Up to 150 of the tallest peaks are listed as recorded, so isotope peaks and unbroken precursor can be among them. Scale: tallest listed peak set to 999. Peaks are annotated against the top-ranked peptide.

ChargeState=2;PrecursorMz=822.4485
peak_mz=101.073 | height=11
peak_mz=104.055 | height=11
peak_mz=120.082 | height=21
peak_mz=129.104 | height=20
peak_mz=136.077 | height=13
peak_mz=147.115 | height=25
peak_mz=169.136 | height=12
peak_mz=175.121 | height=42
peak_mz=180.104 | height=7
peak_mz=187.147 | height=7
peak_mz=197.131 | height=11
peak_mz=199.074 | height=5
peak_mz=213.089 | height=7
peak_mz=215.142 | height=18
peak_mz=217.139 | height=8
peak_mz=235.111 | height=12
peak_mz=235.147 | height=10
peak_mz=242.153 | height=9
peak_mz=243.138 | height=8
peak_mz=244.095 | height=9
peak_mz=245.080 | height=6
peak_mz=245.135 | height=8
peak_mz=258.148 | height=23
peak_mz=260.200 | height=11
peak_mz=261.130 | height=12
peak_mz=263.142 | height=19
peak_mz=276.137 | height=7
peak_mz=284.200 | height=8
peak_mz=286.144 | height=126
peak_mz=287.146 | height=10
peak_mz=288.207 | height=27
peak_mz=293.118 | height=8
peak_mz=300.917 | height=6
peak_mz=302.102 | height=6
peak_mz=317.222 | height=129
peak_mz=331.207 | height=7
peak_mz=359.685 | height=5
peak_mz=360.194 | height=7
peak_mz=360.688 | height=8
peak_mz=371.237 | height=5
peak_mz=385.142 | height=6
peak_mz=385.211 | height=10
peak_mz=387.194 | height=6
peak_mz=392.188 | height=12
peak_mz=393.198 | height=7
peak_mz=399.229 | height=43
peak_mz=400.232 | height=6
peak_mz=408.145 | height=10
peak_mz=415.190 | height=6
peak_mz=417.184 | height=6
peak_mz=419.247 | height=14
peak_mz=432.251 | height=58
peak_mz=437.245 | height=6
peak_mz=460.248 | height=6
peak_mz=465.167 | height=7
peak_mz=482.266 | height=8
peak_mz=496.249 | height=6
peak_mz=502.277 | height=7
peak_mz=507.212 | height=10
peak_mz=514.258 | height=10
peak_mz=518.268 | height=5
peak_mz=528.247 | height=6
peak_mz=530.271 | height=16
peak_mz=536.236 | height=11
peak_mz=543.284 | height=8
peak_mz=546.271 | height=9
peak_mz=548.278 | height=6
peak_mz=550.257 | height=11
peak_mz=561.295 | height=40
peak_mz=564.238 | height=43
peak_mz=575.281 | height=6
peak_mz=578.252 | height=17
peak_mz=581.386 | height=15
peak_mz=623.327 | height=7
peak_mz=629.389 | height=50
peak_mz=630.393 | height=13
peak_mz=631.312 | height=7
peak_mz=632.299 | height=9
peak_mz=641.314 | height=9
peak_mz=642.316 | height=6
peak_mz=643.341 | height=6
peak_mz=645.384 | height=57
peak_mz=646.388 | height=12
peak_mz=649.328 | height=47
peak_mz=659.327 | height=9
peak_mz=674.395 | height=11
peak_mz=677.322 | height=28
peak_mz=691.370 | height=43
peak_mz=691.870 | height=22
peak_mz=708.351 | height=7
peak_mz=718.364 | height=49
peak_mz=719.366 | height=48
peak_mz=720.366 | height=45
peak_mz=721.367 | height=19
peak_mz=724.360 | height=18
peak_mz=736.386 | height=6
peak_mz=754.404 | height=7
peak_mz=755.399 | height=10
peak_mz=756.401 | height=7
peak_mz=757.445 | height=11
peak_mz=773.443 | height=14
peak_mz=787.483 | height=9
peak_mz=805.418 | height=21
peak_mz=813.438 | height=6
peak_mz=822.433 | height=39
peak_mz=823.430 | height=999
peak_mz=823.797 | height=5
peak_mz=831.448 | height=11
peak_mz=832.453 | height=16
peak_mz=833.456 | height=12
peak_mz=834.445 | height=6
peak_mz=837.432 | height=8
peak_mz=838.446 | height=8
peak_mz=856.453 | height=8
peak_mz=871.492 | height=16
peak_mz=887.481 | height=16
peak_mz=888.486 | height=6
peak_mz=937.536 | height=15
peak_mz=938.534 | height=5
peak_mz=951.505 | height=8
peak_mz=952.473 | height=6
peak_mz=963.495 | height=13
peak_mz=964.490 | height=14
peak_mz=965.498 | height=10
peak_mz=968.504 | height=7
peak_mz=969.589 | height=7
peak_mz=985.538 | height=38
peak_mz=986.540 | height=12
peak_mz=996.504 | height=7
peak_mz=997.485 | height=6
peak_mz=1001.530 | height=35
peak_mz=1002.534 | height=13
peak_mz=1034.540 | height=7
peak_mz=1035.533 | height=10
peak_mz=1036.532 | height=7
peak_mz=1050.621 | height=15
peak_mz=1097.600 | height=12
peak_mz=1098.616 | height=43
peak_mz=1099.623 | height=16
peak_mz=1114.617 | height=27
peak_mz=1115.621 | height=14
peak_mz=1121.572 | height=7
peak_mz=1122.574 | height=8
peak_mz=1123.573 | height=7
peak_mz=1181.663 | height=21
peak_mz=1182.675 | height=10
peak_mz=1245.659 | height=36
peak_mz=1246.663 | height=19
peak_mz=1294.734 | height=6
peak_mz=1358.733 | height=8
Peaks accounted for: 175.12 = y_1; 288.21 = y_2; 419.25 = y_3; 629.39 = y_5; 757.45 = y_6; 871.49 = y_7; 985.54 = y_8; 1098.62 = y_9; 1245.66 = y_10; 623.33 = y_10 2+; 1358.73 = y_11; 286.14 = b_3; 399.23 = b_4; 546.27 = b_5; 968.50 = y_8-NH3; 1181.66 = y_10-CH4SO; 482.27 = b_5-CH4SO; 528.25 = b_5-H2O; 951.51 = b_9-CH4SO; 997.49 = b_9-H2O; 258.15 = a_3; 518.27 = a_5; 813.44 = prec-H2O 2+; 284.20 = internal-GLL; 101.07 = Q immonium; 104.06 = M immonium; 287.15 = b_3 isotope; 400.23 = b_4 isotope; 630.39 = y_5 isotope; 986.54 = y_8 isotope; 1099.62 = y_9 isotope; 1182.68 = y_10-CH4SO isotope; 1246.66 = y_10 isotope
Likeliest peptide: DGLLM(ox)LNNQPLMIR
Reliability: leaning
Next best: DGLLMLNNQPLM(ox)IR [doubtful]
The peaks do not settle the modification site.

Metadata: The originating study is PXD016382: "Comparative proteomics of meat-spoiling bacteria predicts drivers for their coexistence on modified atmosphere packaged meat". Experimental condition: material: bacterial cells; medium: meat simulation medium; time: exponential growth phase. Protease: trypsin. The mass spectrometer used was Q Exactive HF-X, with HCD as the fragmentation method.